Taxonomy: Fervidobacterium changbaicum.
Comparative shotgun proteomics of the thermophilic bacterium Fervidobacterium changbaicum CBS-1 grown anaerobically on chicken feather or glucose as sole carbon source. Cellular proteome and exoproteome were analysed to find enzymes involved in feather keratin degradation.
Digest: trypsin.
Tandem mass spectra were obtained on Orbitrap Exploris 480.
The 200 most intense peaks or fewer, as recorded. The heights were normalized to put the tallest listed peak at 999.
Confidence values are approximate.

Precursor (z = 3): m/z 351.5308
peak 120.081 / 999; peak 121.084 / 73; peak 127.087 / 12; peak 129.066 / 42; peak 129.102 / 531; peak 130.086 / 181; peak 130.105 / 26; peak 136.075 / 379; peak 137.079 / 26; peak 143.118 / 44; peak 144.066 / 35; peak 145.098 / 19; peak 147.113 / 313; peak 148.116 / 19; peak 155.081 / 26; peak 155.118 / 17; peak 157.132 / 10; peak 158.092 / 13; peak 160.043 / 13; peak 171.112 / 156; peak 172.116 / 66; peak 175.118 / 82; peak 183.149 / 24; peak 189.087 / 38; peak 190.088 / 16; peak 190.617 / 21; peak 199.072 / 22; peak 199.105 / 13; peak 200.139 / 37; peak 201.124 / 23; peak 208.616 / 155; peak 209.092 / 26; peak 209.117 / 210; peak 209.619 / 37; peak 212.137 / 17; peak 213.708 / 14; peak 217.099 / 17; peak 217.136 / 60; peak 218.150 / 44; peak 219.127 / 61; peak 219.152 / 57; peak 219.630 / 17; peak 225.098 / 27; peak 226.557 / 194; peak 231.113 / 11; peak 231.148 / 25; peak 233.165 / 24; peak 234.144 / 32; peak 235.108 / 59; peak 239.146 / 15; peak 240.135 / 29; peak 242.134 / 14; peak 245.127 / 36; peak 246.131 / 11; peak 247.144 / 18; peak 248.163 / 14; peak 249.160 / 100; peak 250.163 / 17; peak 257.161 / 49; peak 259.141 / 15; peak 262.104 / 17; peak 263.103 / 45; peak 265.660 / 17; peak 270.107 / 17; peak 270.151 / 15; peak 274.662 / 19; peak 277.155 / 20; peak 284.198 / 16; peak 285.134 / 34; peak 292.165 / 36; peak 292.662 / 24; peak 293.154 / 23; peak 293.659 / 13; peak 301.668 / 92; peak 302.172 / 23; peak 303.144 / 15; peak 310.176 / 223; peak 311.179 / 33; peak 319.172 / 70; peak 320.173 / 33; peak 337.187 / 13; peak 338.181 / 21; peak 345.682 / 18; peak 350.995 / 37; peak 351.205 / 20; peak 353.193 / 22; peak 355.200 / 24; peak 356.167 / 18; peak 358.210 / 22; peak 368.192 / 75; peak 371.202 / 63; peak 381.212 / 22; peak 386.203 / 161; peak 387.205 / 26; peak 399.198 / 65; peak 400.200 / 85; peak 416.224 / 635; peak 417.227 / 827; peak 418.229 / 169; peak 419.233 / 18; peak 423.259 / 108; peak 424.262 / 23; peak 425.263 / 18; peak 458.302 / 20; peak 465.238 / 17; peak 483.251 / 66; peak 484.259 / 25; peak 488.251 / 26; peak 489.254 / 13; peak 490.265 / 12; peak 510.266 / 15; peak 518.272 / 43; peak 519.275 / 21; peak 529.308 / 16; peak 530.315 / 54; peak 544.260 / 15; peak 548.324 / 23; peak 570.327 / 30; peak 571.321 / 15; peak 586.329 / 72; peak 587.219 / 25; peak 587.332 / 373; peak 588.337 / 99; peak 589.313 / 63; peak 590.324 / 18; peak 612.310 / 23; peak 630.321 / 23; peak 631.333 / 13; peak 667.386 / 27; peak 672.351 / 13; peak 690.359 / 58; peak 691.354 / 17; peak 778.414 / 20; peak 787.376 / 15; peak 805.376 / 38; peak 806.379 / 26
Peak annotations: 147.113 -> y1 | 310.176 -> y2 | 423.259 -> y3 | 212.137 -> y3++ | 570.327 -> y4 | 667.386 -> y5 | 129.066 -> b2 | 257.161 -> b3 | 386.203 -> b4 | 483.251 -> b5 | 242.134 -> b5++ | 630.321 -> b6 | 129.102 -> y1-H2O | 130.086 -> y1-NH3 | 292.165 -> y2-H2O | 293.154 -> y2-NH3 | 277.155 -> y4-NH3++ | 778.414 -> y6-H2O | 239.146 -> b3-H2O | 240.135 -> b3-NH3 | 120.081 -> b3-H2O++ | 368.192 -> b4-H2O | 612.310 -> b6-H2O | 358.210 -> a4 | 337.187 -> int(KEP-H2O) | 355.200 -> int(KEP) | 136.075 -> Y immonium | 130.105 -> y1-H2O isotope | 137.079 -> Y immonium isotope | 148.116 -> y1 isotope | 311.179 -> y2 isotope | 387.205 -> b4 isotope | 424.262 -> y3 isotope | 484.259 -> b5 isotope
Suggested sequence: GAKEPFLYK
Reliability: 99%
Chemical formula: C51H77N11O13
Explained intensity: 39%
Bonds covered: 7 of 8
From protein: Alanine--tRNA ligase (alaS, A0AAE5XBR6)
Residues: 318-326
Organism: Fervidobacterium changbaicum
Precursor neutral mass: 1051.571 Da
Cleavage: one end was not made by the enzyme
Residues the ladder does not order: G1-A2